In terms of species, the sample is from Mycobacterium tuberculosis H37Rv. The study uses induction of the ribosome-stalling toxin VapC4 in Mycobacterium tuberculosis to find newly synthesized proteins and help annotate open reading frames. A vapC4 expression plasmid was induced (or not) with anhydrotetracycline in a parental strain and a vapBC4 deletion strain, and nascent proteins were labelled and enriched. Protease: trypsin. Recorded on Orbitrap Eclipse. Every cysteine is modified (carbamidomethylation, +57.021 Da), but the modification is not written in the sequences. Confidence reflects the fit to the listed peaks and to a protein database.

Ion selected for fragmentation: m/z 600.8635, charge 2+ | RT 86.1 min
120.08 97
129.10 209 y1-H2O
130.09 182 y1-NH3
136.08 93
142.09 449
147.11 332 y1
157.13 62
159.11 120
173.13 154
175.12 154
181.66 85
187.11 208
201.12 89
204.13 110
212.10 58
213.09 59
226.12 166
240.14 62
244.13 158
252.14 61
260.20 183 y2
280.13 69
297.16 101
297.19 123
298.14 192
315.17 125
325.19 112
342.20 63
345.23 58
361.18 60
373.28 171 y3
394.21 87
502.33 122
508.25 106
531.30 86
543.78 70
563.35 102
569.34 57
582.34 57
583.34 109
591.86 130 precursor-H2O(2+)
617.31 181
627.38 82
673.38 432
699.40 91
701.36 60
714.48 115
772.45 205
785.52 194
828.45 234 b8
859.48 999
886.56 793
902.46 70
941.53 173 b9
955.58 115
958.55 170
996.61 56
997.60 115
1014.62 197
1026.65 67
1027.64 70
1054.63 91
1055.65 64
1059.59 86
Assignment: AVEKVAETLLK (prob. 90%)
Modified residues: none | Chemical formula: C54H97N13O17 | Precursor error: -0.1 ppm | Explained intensity: 17% | Bonds covered: 3 of 10 | Organism: Mycobacterium tuberculosis | Observed mass: 1199.712 Da | Residues whose order the peaks leave open: A1-T8
Probably mixed in: AATVSVAAWGIR, charge 2, m/z 601.34; its peaks: y1 175.12, b3 244.13, y3 345.23, y4 531.30, y6 673.38, y7 772.45, y8 859.48, y9 958.55, y10 1059.59